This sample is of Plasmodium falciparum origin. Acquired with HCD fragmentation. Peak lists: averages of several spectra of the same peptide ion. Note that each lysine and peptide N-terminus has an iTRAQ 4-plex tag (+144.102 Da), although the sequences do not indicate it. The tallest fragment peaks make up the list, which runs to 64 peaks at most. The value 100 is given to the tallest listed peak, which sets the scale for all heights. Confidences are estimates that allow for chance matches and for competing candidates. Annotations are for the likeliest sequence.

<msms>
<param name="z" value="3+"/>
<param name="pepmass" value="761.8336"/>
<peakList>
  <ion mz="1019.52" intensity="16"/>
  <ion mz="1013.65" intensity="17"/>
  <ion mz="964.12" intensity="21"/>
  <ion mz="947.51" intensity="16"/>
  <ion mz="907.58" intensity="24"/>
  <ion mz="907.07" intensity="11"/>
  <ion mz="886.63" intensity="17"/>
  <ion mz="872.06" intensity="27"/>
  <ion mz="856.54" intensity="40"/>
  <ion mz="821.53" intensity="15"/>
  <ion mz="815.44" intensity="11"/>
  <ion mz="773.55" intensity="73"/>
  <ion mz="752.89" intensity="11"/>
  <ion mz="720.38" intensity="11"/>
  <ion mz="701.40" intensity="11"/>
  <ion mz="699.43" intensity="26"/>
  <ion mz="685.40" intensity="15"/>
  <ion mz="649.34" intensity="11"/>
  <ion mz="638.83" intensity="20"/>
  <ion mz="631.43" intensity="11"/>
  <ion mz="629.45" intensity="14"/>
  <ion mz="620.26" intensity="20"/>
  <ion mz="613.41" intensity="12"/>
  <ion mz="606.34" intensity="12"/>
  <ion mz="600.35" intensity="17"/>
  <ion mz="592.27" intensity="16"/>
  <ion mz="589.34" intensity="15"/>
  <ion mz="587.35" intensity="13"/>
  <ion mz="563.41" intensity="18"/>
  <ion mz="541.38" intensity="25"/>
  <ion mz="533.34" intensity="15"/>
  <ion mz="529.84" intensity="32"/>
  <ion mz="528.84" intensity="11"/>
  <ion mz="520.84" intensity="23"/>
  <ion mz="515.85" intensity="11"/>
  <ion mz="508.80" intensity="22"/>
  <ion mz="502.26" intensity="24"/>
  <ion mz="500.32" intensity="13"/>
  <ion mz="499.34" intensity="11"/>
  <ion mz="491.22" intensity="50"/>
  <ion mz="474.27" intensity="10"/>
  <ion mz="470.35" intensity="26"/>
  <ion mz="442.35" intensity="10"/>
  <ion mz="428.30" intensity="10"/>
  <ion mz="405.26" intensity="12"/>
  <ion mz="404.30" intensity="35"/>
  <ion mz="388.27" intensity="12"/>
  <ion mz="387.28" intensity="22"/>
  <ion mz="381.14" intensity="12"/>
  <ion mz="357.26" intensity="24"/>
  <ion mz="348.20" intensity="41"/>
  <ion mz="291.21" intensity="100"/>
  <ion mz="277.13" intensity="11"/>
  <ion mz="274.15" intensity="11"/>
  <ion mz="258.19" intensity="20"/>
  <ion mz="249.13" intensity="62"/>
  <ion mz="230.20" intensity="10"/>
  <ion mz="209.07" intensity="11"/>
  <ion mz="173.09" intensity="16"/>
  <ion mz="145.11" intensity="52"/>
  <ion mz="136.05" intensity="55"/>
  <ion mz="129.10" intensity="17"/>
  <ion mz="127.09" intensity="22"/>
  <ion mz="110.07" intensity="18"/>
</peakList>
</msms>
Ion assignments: 291.21 (y1); 563.41 (y2); 773.55 (y4); 387.28 (y4^2+); 886.63 (y5); 613.41 (y8^2+); 821.53 (y11^2+); 872.06 (y12^2+); 907.58 (y13^2+); 964.12 (y14^2+); 1013.65 (y15^2+); 258.19 (b1); 357.26 (b2); 470.35 (b3); 541.38 (b4); 529.84 (b8^2+); 499.34 (y6-H2O^2+); 520.84 (b8-H2O^2+); 230.20 (a1); 442.35 (a3); 145.11 (intact tag)
Proposed peptides:
1. IVIATGSKPIEIPLKK (prob. 0.99)
Modified residues: only the fixed ones; Elemental formula: C96[13C]12H191N23[15N]4O25; Monoisotopic mass: 2282.4788 Da; Order not fixed by the main ion series: G6-K8, P9-E11, P13-L14